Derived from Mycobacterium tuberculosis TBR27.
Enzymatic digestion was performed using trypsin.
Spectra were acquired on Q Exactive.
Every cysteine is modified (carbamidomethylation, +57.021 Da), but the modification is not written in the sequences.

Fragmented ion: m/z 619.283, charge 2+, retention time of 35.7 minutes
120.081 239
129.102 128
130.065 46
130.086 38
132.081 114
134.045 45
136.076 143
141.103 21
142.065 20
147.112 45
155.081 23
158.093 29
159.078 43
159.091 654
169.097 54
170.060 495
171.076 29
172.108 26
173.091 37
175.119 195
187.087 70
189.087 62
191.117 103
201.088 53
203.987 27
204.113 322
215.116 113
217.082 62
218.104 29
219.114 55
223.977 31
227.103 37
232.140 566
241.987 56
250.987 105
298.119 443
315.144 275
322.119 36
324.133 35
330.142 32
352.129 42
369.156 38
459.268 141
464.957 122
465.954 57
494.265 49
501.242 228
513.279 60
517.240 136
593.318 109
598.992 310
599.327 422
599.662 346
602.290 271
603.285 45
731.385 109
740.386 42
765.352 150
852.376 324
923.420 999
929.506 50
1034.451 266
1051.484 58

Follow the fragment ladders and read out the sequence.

The neutral mass is 1236.551 Da for the 2+ precursor at m/z 619.283.

Take water plus a proton (19.018) as the start and read the y series from the C-terminus:
y1 175.119: +156.101 = R
y2 232.140: +57.021 = G
y ion 501.242: +269.102 = an unread stretch
y ion 602.290: +101.048 = T
y ion 765.352: +163.062 = Y
y ion 852.376: +87.024 = S
y ion 923.420: +71.044 = A
y ion 1051.484: +128.064 = Q
Spacing between the final y ion and MH+: 186.07 = W

Reading, N- to C-terminus: WQASYT<gap 269.102>GR (unresolved stretches are given as masses).

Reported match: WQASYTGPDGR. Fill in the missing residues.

GPD accounts for the 269.102 gap (calc. 269.101).
Calculated mass 1236.552 Da; observed 1236.551 Da.

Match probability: 99%
Fragment ions:
* 175.12 = y1 +R
* 232.14 = y2 +G
* 501.24 = y5 +GPD
* 602.29 = y6 +T
* 765.35 = y7 +Y
* 852.38 = y8 +S
* 923.42 = y9 +A
* 1051.48 = y10 +Q
* 315.14 = b2 +WQ
* 158.09 = y1-NH3
* 215.12 = y2-NH3
* 330.14 = y3-NH3
* 1034.45 = y10-NH3
* 517.24 = y10-H2O^2
* 298.12 = b2-NH3
* 369.16 = b3-NH3
* 155.08 = internal GP
* 159.08 = internal AS
* 136.08 = immonium Y
* 159.09 = immonium W
* 603.29 = y6 iso1